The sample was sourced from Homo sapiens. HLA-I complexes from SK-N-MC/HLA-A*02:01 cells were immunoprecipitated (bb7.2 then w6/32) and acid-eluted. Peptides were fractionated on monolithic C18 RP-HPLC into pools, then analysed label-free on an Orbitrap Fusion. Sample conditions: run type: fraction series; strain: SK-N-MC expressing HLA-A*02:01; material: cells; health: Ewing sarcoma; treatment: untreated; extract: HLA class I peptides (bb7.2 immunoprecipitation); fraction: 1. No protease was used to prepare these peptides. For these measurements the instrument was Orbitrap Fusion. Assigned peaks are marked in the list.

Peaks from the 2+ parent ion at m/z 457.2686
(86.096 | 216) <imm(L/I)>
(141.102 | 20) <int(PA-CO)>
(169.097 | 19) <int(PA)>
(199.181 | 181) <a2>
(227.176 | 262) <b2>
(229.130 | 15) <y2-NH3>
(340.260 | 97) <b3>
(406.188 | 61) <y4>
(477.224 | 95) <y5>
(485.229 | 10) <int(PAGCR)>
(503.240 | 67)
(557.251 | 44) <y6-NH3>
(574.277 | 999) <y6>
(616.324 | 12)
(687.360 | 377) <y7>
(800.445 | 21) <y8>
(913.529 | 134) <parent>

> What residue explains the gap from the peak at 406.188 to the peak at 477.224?
Gap: 71.036 | Match: alanine (A) | Residue mass: 71.037

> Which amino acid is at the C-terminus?
Alanine, i.e. A.

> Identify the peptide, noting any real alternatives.
1) LLLPAGCRA | 0.99

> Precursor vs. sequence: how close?
The m/z calculates to 457.2680, so the error is +1.2 ppm.

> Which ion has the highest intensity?
m/z 574.277 = y6; the last 6 residues (PAGCRA), charge 1+.

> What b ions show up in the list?
b2 and b3.